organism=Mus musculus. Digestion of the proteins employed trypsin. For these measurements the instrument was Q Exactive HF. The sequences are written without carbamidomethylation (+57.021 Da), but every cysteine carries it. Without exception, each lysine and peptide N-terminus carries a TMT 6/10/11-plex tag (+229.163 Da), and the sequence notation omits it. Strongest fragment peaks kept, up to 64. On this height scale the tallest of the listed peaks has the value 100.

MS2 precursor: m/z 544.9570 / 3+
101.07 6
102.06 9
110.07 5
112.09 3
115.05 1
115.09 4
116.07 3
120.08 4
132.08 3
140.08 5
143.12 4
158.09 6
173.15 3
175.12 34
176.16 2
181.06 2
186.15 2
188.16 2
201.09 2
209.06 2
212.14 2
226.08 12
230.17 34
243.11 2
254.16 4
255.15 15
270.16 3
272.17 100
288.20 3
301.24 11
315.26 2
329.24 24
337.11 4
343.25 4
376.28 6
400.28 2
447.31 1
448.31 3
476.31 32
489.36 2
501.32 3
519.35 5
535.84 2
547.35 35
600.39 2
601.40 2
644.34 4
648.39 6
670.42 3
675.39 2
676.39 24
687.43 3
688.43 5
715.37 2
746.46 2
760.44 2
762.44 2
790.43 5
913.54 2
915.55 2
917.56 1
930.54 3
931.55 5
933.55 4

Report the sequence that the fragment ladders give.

The precursor's neutral mass is 1631.849 Da, given m/z 544.9570 and charge 3+.

Here is the y series, read from the C-terminus and starting from water plus a proton (19.018):
y1 175.12: +156.10 = R
y2 272.17: +97.05 = P
y? 644.34: +372.17 = a gap consistent with W + W
y? 715.37: +71.03 = A
Remainder from the last y ion to MH+: 917.49 = an unread stretch

b series, read from the N-terminus, starting from a proton (1.007):
b1 329.24: +328.23 = V with the terminal +229.16
b2 476.31: +147.07 = F
b3 547.35: +71.04 = A
b4 676.39: +129.04 = E
b5 790.43: +114.04 = N

Across the two ladders, b 790.43 to the complement of y 715.37: 128.06 = Q

The steps fix VFAENQA<gap 372.17>PR, where a mass stands for residues that they leave open.

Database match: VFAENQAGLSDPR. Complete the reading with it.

GLSD weighs 372.164, for the gap of 372.17.
Calculated mass 1631.847 Da; observed 1631.849 Da.

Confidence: firm, 99%
Peak assignments: y2 272.17; b3 547.35; y1 175.12; tag ion 230.17; b2 476.31; b1 329.24; b4 676.39; y2-NH3 255.15; a1 301.24; imm. E 102.06; y1-NH3 158.09; a4 648.39; imm. Q 101.07; b5 790.43; a3 519.35; y6 644.34; imm. F 120.08; y2-H2O 254.16; imm. R-NH3 112.09; a2 448.31; internal NQ 243.11; internal AE 201.09; y7 715.37; a5 762.44